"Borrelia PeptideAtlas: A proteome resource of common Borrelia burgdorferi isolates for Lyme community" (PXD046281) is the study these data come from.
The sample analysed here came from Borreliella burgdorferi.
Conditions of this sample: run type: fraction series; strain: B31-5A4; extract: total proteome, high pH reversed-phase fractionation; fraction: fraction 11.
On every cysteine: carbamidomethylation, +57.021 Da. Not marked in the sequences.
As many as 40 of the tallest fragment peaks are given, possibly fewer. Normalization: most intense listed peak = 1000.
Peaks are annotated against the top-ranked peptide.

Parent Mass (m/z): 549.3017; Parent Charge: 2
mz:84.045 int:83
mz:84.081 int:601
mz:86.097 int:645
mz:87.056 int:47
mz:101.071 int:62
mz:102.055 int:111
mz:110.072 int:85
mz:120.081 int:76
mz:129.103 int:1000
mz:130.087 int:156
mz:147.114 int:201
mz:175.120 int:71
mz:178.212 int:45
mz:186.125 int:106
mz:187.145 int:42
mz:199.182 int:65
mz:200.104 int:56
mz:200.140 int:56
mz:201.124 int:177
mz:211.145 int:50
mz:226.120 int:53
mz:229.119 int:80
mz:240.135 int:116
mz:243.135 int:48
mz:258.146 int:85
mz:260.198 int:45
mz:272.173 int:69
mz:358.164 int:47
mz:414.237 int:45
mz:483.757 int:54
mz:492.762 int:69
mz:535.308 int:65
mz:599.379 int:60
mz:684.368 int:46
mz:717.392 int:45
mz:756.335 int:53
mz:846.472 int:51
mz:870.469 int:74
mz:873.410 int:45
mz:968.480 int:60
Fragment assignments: none
Hits: no peptide assigned
Measured neutral mass: 1096.589 Da